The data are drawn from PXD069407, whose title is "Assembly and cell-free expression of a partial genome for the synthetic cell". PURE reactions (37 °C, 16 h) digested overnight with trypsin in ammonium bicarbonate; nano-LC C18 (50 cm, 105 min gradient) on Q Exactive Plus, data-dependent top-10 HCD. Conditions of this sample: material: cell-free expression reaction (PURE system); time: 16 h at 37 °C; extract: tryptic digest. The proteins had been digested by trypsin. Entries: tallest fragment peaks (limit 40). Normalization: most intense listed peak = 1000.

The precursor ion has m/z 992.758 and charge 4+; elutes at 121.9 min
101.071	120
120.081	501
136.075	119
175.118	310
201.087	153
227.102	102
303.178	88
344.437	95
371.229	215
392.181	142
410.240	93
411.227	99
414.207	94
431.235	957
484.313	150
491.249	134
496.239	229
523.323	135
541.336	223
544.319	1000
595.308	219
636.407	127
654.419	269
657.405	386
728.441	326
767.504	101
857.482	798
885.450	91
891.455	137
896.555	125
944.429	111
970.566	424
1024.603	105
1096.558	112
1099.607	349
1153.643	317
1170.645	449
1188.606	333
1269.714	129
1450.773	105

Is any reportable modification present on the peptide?
No, there is none to report.

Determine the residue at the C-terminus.
Arginine, written R.

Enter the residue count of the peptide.
The peptide is 37 residues long.

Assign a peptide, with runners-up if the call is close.
LSAVLGLLEQEPEAFLQSGAQADDSEVAEIEALIQQR [0.99]

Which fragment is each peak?
175.12: y1; 303.18: y2; 431.24: y3; 544.32: y4; 657.41: y5; 728.44: y6; 857.48: y7; 970.57: y8; 1099.61: y9; 1170.65: y10; 1269.71: y11; 371.23: b4; 484.31: b5; 541.34: b6; 654.42: b7; 767.50: b8; 1024.60: b10; 1153.64: b11; 1450.77: b14; 414.21: y3-NH3; 523.32: b6-H2O; 636.41: b7-H2O; 201.09: internal EA; 227.10: internal EP; 101.07: immonium Q; 120.08: immonium F

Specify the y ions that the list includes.
y1, y2, y3, y4, y5, y6, y7, y8, y9, y10 and y11.